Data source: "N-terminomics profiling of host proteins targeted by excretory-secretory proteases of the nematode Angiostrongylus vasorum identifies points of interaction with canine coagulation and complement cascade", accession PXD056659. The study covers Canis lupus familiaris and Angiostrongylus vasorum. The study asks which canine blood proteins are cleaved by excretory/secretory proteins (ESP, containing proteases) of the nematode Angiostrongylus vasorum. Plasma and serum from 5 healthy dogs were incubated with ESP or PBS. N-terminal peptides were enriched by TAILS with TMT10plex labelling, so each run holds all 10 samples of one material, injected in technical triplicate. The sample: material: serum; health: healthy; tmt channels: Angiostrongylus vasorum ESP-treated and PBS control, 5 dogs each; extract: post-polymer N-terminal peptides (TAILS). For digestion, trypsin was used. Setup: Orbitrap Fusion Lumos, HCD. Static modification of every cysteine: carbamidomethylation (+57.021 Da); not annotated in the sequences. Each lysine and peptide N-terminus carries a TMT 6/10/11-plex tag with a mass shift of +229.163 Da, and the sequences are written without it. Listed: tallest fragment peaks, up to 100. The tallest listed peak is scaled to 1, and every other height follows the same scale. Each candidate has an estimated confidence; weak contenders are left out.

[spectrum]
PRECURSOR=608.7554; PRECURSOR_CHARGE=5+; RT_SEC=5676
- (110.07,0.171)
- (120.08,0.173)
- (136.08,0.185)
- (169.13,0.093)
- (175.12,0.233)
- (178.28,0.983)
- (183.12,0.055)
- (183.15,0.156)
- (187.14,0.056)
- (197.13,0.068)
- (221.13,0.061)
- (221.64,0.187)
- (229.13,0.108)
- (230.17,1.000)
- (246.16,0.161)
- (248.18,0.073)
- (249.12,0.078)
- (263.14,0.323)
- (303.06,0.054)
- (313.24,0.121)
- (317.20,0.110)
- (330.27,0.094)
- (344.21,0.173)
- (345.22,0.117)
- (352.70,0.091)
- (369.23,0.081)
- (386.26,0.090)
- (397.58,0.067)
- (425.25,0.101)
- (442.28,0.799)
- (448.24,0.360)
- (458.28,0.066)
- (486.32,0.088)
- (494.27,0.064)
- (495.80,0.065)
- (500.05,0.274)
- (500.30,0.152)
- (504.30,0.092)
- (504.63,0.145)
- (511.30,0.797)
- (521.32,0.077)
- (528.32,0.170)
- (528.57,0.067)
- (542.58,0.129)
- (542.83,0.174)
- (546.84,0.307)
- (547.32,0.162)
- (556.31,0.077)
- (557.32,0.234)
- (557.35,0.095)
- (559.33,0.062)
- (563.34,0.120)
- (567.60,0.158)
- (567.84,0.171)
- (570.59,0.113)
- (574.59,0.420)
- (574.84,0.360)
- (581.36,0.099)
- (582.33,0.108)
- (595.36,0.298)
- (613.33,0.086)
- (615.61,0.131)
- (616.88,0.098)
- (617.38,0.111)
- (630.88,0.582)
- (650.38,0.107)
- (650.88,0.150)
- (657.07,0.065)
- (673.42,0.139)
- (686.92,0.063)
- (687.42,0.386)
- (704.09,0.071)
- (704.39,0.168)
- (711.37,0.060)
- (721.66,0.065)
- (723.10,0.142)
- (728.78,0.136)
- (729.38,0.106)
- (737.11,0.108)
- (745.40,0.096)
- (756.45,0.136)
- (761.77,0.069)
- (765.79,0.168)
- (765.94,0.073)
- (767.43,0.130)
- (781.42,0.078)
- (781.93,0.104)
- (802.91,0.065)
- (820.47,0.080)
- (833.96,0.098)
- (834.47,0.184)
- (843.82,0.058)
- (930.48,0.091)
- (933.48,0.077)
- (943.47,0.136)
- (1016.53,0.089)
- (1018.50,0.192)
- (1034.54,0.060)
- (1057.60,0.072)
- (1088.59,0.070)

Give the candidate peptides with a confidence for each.
NVNFQKAIHEKLGQYAS(-h2o)PVAR (good)

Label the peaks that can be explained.
immonium H 110.07 | immonium F 120.08 | immonium Y 136.08 | y1 175.12 | y4++ 221.64 | y2-NH3 229.13 | whole tag 230.17 | y2 246.16 | b1 344.21 | y3 345.22 | y4-NH3 425.25 | y4 442.28 | y5-NH3 494.27 | b9+++ 504.30 | b9+++ isotope 504.63 | y5 511.30 | b10+++ 547.32 | y13+++ 556.31 | b3 557.32 | y6 582.33 | b6++ 595.36 | b7++ 630.88 | b8++ 687.42 | b12+++ 704.09 | b4 704.39 | b13+++ 723.10 | y7 745.40 | b14+++ 765.79 | b10++ 820.47 | y13++ 833.96 | y13++ isotope 834.47 | b16+++ 843.82 | y9 930.48

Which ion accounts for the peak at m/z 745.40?
Peak m/z 745.40 -> y7: the last 7 residues (YASPVAR), charge 1+.

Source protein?
C4a anaphylatoxin (LOC481722, A0A8P0PB17, Canis lupus), residues 834 to 854 (not unique: other genes encoding it, 1).

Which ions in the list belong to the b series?
b1, b3, b4, b6, b7, b8, b9, b10, b12, b13, b14 and b16.

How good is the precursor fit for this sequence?
Since the calculated m/z is 608.7550, the error works out to +0.6 ppm.